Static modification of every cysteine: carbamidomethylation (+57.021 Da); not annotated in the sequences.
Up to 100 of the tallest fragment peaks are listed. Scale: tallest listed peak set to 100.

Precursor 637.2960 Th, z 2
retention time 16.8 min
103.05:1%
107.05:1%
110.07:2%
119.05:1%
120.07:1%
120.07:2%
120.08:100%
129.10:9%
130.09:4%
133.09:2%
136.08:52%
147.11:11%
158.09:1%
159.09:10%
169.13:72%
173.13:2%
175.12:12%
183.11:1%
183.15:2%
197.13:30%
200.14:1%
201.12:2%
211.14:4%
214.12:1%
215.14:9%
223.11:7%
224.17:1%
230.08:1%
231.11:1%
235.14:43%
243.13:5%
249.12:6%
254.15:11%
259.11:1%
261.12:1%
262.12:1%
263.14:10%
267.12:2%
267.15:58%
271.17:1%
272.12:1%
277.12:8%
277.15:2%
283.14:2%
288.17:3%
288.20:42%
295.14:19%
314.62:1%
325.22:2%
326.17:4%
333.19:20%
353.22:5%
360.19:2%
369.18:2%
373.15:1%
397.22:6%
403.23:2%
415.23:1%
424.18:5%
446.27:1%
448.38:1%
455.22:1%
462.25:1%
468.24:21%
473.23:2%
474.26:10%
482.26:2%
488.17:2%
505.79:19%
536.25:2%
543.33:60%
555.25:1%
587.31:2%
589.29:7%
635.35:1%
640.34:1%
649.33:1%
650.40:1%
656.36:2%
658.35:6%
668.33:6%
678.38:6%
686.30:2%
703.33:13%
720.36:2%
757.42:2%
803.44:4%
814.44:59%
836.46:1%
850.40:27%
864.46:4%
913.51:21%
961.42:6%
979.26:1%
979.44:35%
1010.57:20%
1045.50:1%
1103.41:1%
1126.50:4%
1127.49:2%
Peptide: FFEFNDADLR
Confidence in the match: 99%
Calculated mass: 1272.5775 Da | Error: -0.0 ppm | Share of listed intensity explained: 35% | Cleavages seen: 9 of 9 | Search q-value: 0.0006 | Protein match: Dynein heavy chain, cytoplasmic (dhcA, P34036) | Taxon: Dictyostelium discoideum | Precursor neutral mass: 1272.577 Da | Order not shown by the fragments: none
Explained peaks: 120.08 [imm F], 158.09 [y1-NH3], 175.12 [y1], 267.15 [a2], 271.17 [y2-NH3], 288.20 [y2], 295.14 [b2], 403.23 [y3], 424.18 [b3], 474.26 [y4], 555.25 [y9-NH3++], 589.29 [y5], 686.30 [y6-NH3], 703.33 [y6], 850.40 [y7], 961.42 [y8-H2O], 979.44 [y8], 1126.50 [y9]
Another precursor seems to contribute: VYPVGVDPLWK/2 at m/z 636.85, with 147.11 [y1], 263.14 [b2], 333.19 [y2], 360.19 [b3], 446.27 [y3], 543.33 [y4], 658.35 [y5], 814.44 [y7], 913.51 [y8], 1010.57 [y9]

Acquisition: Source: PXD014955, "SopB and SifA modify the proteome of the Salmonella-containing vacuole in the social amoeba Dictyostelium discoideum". Organisms in this study: Dictyostelium discoideum and Salmonella enterica subsp. enterica serovar Typhimurium str. 14028S. Recorded for this sample: fraction: gel slice 2. For digestion, trypsin was used. The measurements used Q Exactive as the mass spectrometer and HCD for fragmentation.